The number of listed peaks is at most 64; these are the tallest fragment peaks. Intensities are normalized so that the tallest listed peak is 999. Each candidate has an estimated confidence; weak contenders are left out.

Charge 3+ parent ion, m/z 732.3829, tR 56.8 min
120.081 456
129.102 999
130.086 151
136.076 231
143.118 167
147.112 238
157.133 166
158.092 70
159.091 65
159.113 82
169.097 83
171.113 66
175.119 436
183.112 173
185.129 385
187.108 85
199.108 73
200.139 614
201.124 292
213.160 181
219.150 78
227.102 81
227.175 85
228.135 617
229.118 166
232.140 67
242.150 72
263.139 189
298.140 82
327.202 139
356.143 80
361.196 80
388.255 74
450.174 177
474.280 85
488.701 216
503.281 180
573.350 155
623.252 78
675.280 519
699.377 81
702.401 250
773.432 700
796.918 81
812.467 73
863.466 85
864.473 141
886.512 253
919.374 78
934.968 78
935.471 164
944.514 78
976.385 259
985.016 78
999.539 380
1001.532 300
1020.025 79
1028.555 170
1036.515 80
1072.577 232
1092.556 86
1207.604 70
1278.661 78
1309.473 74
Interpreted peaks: {"y_1": 147.112, "y_3": 388.255, "y_15++": 796.918, "y_17++": 934.968, "y_19++": 1020.025, "b_2": 228.135, "b_3": 327.202, "y_1-NH3": 130.086, "a_1": 129.102, "a_2": 200.139, "imm(F)": 120.081, "y_17++ isotope": 935.471}
Putative peptide: (+57.02)-VAVFEGLNAGDKDFSSIIQK - 0.40

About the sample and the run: enzyme=trypsin. Data were collected with HCD fragmentation on Q Exactive Plus.